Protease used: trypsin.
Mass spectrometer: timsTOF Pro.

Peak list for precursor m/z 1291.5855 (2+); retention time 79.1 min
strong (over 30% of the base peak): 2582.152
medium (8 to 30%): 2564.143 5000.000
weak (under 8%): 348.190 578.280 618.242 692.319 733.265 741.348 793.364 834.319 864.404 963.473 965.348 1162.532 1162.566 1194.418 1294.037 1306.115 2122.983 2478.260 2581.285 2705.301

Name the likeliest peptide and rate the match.
NDTEASDTMNDILAQVATNTENSK
Probability correct: 99%

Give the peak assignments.
  348.190 y3
  578.280 y5
  618.242 b6
  692.319 y6
  733.265 b7
  793.364 y7
  834.319 b8
  864.404 y8
  963.473 y9
  965.348 b9
  1162.566 y11
  1194.418 b11
  2122.983 y20
  2582.152 precursor

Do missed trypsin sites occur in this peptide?
Missed cleavages: none.

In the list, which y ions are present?
y3, y5, y6, y7, y8, y9, y11 and y20.

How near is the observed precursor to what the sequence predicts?
From the calculated m/z, 1291.5798, an error of +4.4 ppm follows.

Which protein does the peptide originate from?
AP-1 complex subunit gamma (EDS130_LOCUS18421, A0A814QUS5, Adineta ricciae), residues 267 to 290 (other genes whose proteins hold it: 1).